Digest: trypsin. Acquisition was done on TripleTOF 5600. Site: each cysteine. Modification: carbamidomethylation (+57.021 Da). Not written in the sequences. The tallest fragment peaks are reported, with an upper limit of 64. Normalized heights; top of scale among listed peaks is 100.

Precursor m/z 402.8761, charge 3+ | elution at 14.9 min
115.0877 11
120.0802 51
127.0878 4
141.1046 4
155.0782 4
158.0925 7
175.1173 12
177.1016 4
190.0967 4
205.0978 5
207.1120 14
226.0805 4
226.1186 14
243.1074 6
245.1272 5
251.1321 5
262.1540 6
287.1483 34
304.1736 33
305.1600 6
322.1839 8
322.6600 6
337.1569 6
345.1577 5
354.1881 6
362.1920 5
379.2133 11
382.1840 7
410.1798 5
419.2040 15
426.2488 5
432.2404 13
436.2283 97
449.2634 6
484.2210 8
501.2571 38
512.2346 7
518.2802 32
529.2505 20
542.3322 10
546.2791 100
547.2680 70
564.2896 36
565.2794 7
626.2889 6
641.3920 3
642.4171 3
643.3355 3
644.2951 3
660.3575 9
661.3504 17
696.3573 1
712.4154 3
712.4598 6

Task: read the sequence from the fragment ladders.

From precursor m/z 402.8761 and charge 3+, the neutral mass comes to 1205.606 Da.

For the y series, read from the C-terminus and start from water plus a proton (19.018):
y1 175.1173: +156.0995 = R
y2 322.1839: +147.0666 = F
y3 379.2133: +57.0294 = G
y4 436.2283: +57.0150 = G
y5 564.2896: +128.0613 = Q
y6 661.3504: +97.0608 = P
Interval from the last y ion to the full peptide (MH+): 545.26 = a gap of unknown composition

The b ions, taken from the N-terminus, build up from a proton (1.007):
b2 304.1736: +303.1663 = perhaps F + R (order unknown)
b3 432.2404: +128.0668 = Q
b4 546.2791: +114.0387 = N
b5 643.3355: +97.0564 = P

Combined: [gap 303.1663]QNPQGGFR. These steps give only the mass of each gap.

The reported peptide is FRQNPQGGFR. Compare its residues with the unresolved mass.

FR weighs 303.170, for the gap of 303.1663.
Total: 1205.605 Da calculated, 1205.606 Da from the precursor.

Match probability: 99%
Interpreted peaks: [(120.0802, "immonium F"), (158.0925, "y1-NH3"), (175.1173, "y1"), (177.1016, "GF-CO internal"), (205.0978, "GF internal"), (226.1186, "PQ internal"), (243.1074, "QN internal"), (287.1483, "b2-NH3"), (304.1736, "b2"), (305.1600, "y2-NH3"), (322.1839, "y2"), (322.6600, "y6-NH3^2"), (379.2133, "y3"), (419.2040, "y4-NH3"), (432.2404, "b3"), (436.2283, "y4"), (518.2802, "a4"), (529.2505, "b4-NH3"), (546.2791, "b4"), (547.2680, "y5-NH3"), (564.2896, "y5"), (643.3355, "b5"), (661.3504, "y6")]